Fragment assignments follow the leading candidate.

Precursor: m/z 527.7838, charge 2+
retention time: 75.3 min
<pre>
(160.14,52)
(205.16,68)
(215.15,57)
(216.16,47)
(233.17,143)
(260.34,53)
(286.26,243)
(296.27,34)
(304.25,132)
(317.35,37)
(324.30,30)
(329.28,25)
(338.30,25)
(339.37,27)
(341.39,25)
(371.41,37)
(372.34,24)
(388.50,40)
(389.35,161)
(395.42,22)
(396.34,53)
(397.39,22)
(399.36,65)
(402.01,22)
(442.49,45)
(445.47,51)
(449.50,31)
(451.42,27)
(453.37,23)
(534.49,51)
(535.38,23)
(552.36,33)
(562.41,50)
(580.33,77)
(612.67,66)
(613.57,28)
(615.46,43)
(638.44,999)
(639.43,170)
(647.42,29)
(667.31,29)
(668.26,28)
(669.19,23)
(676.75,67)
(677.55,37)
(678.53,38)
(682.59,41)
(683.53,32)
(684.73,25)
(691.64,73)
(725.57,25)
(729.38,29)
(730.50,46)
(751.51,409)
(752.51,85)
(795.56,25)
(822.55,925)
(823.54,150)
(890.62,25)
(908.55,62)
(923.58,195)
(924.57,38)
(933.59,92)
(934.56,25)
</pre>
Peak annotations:
260.34	y2
638.44	y5
751.51	y6
822.55	y7
923.58	y8
233.17	b2
304.25	b3
580.33	b5
667.31	b6
795.56	b7
908.55	b8
215.15	b2-H2O
286.26	b3-H2O
399.36	b4-H2O
562.41	b5-H2O
205.16	a2
389.35	a4
552.36	a5
639.43	y5 13C
752.51	y6 13C
823.54	y7 13C
924.57	y8 13C
Interpretation: MTALYSQIK - secure, 99%
Modifications: none | Formula: C47H79N11O14S | Matched intensity: 73% | Cleavages seen: 8 of 8 | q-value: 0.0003 | Stretches of unproven order: none

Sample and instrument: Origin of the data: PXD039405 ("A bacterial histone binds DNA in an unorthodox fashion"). The peptides come from proteins digested with trypsin. Frag. method: CID. Fragment m/z values are accurate only to about 0.5.